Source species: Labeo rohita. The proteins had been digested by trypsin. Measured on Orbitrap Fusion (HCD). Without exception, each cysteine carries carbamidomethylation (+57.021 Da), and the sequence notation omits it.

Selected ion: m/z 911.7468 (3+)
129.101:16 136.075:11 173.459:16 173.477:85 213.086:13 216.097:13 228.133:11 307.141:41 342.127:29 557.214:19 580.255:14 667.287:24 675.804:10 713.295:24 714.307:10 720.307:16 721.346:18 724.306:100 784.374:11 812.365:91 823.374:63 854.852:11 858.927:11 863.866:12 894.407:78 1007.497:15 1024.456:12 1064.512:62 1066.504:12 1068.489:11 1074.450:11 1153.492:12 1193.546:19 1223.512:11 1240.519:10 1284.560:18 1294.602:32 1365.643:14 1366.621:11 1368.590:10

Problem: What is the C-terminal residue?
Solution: K (lysine).

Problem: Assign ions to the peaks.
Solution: 724.306 y6, 812.365 b8, 894.407 y8, 823.374 y7, 1064.512 y10, 307.141 y2, 1294.602 y12, 342.127 internal PDE, 667.287 y5, 713.295 b7, 557.214 internal PDESQ, 1193.546 y11, 720.307 b14++, 129.101 y1-H2O, 1007.497 y9, 580.255 y4, 1365.643 y13, 213.086 internal PD, 216.097 internal SQ, 1153.492 b11, 863.866 b17++, 1024.456 b10, 228.133 internal AVG, 854.852 b17-H2O++, 1068.489 b22-H2O++, 784.374 a8, 1368.590 b13, 1240.519 b12

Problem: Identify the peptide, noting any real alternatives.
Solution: {"GSLHSACVPDESQATEGLAVGSCICK": "high, 99%"}